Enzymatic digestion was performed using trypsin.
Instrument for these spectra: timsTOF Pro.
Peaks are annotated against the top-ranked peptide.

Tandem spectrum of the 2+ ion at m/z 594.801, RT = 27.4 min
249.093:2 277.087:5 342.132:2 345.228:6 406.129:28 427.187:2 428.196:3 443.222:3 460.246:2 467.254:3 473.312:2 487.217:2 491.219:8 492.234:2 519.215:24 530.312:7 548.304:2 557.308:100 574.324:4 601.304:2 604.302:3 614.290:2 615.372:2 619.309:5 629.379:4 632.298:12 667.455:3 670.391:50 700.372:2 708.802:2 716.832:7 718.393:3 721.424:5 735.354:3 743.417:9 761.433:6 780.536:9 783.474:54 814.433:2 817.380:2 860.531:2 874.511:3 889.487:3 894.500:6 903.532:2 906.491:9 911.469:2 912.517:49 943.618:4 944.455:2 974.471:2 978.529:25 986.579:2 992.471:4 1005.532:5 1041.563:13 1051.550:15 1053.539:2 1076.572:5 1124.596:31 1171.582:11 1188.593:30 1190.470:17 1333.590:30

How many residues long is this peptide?
A total of 10 residues.

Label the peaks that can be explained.
345.228 y3 | 557.308 y5 | 670.391 y6 | 783.474 y7 | 912.517 y8 | 1041.563 y9 | 277.087 b2 | 406.129 b3 | 519.215 b4 | 632.298 b5 | 443.222 y4-NH3 | 894.500 y8-H2O | 342.132 b3-CH4SO | 614.290 b5-H2O | 249.093 a2 | 491.219 a4 | 604.302 a5 | 1188.593 precursor

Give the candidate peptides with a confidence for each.
#1 M(ox)EELLPDGLR (prob. 99%)

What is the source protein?
V-type proton ATPase subunit H (AM587_10010447, A0A0W8DC17), residues 109 to 118; it is shared, with other genes numbering 1.

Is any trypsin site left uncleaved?
None present.

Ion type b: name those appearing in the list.
b2, b3, b4 and b5.